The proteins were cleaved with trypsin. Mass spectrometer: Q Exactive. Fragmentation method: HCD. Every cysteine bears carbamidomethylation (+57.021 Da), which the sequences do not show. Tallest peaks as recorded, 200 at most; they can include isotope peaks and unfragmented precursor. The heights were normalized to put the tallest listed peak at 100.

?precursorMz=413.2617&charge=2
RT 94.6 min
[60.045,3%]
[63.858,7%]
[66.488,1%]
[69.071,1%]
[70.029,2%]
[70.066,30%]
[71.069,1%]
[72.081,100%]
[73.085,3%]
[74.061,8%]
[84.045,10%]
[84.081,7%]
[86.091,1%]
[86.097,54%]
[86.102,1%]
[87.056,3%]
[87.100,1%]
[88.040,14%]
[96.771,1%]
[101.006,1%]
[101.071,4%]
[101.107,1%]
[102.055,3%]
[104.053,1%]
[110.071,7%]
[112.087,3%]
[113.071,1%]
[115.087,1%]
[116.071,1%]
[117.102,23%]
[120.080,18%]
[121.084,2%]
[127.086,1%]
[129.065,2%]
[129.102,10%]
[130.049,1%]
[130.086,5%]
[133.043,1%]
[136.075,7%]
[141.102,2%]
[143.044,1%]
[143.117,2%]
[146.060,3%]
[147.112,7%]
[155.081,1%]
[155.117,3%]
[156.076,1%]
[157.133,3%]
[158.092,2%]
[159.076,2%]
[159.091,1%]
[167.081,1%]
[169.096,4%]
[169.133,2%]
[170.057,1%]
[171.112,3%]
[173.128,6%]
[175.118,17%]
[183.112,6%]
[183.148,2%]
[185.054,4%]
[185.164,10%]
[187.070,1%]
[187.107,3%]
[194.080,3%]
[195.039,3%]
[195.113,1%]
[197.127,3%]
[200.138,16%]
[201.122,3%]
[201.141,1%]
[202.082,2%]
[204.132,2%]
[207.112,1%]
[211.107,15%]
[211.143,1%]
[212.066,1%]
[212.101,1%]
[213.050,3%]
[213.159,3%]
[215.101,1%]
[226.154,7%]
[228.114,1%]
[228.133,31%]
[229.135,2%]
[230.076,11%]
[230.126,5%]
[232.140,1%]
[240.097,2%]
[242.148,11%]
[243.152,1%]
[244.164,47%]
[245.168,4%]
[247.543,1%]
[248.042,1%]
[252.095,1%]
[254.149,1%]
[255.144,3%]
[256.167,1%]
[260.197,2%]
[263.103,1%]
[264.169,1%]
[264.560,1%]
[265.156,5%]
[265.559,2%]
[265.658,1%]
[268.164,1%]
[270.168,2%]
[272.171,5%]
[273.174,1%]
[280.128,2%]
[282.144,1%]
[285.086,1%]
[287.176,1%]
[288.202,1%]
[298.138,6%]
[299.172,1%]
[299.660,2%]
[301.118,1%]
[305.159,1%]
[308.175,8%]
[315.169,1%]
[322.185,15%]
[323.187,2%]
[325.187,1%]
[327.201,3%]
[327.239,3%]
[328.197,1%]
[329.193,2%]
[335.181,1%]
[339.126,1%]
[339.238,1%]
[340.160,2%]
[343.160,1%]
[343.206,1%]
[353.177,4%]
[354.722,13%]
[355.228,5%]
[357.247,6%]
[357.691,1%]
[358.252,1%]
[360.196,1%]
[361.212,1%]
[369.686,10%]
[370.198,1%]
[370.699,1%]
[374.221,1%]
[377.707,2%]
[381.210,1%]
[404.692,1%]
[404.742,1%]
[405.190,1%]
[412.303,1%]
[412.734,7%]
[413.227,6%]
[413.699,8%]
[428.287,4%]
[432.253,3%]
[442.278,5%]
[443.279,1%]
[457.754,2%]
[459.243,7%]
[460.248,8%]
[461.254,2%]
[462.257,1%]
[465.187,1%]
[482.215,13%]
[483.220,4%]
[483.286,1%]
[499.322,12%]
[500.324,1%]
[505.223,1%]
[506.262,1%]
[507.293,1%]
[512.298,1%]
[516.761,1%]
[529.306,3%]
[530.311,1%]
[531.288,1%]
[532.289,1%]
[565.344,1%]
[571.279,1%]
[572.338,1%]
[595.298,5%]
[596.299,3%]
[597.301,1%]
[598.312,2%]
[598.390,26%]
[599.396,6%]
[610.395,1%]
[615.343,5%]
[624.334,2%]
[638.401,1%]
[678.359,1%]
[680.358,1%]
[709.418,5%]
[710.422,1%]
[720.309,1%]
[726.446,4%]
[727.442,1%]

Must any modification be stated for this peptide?
No, none to report.

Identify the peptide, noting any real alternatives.
- VQVAALPK - confident, 99%

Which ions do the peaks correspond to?
147.11 y1, 244.16 y2, 357.25 y3, 428.29 y4, 499.32 y5, 598.39 y6, 726.45 y7, 228.13 b2, 327.20 b3, 129.10 y1-H2O, 130.09 y1-NH3, 226.15 y2-H2O, 339.24 y3-H2O, 709.42 y7-NH3, 211.11 b2-NH3, 381.21 b4-NH3, 200.14 a2, 143.12 int(VA-CO), 171.11 int(VA), 183.15 int(LP-CO), 211.14 int(LP), 242.15 int(VAA), 256.17 int(AAL), 299.17 int(QVA), 70.07 Imm-P, 72.08 Imm-V, 84.05 Imm-Q-NH3, 84.08 Imm-K-NH3, 86.10 Imm-L/I, 101.07 Imm-Q, 101.11 Imm-K, 71.07 Imm-P 13C, 73.09 Imm-V 13C, 87.10 Imm-L/I 13C, 201.14 a2 13C, 229.14 b2 13C, 243.15 int(VAA) 13C, 245.17 y2 13C, 358.25 y3 13C, 500.32 y5 13C, 599.40 y6 13C, 710.42 y7-NH3 13C